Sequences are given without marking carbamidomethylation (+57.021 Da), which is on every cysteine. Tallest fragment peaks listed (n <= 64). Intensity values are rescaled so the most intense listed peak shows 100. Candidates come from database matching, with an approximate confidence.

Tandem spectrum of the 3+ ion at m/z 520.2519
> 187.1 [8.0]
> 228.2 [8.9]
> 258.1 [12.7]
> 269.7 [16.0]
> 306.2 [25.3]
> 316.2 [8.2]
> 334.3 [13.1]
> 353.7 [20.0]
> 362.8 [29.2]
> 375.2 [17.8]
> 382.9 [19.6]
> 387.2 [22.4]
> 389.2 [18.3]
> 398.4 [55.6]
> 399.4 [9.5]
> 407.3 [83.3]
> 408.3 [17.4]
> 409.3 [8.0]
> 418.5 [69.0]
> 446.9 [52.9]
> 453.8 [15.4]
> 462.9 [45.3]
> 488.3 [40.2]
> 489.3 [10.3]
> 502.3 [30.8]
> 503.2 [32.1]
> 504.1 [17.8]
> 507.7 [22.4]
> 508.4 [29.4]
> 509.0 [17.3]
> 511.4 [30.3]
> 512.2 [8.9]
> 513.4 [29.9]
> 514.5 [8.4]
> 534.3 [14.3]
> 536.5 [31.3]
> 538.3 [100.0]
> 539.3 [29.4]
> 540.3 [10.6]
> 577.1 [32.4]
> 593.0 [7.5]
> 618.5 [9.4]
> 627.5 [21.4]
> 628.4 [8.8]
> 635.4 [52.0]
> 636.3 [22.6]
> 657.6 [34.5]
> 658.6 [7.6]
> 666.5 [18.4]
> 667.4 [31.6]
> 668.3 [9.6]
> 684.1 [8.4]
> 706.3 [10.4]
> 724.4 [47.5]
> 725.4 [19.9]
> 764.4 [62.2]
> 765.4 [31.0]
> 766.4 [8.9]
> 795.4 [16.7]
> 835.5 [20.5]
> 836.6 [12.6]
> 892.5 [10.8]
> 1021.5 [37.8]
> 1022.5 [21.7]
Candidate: INFLFEAGEMTMR
Estimated probability: 0.99
Lower-ranked matches: none
Chemical formula: C69H107N17O20S2 | Calculated monoisotopic mass: 1557.7320 Da | Share of listed intensity explained: 79% | Bond coverage: 10 of 12 | Precursor neutral mass: 1557.734 Da | Order taken from the database: I1-N2, M12-R13
Matched peaks: 306.2 -> y2 | 407.3 -> y3 | 538.3 -> y4 | 269.7 -> y4 2+ | 667.4 -> y5 | 334.3 -> y5 2+ | 724.4 -> y6 | 362.8 -> y6 2+ | 795.4 -> y7 | 398.4 -> y7 2+ | 462.9 -> y8 2+ | 536.5 -> y9 2+ | 593.0 -> y10 2+ | 666.5 -> y11 2+ | 228.2 -> b2 | 375.2 -> b3 | 488.3 -> b4 | 635.4 -> b5 | 764.4 -> b6 | 382.9 -> b6 2+ | 835.5 -> b7 | 418.5 -> b7 2+ | 892.5 -> b8 | 446.9 -> b8 2+ | 1021.5 -> b9 | 511.4 -> b9 2+ | 577.1 -> b10 2+ | 627.5 -> b11 2+ | 706.3 -> y6-H2O | 453.8 -> y8-H2O 2+ | 502.3 -> b9-H2O 2+ | 618.5 -> b11-H2O 2+ | 684.1 -> b12-H2O 2+ | 389.2 -> y3-H2O or y7-H2O 2+ | 408.3 -> y3 isotope | 489.3 -> b4 isotope | 539.3 -> y4 isotope | 636.3 -> b5 isotope | 668.3 -> y5 isotope | 725.4 -> y6 isotope | 765.4 -> b6 isotope | 836.6 -> b7 isotope | 1022.5 -> b9 isotope

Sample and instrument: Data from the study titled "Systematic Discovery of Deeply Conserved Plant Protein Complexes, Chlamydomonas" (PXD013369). Sample from Chlamydomonas reinhardtii. Digest: trypsin. Expect fragment mass errors of up to 0.5 m/z.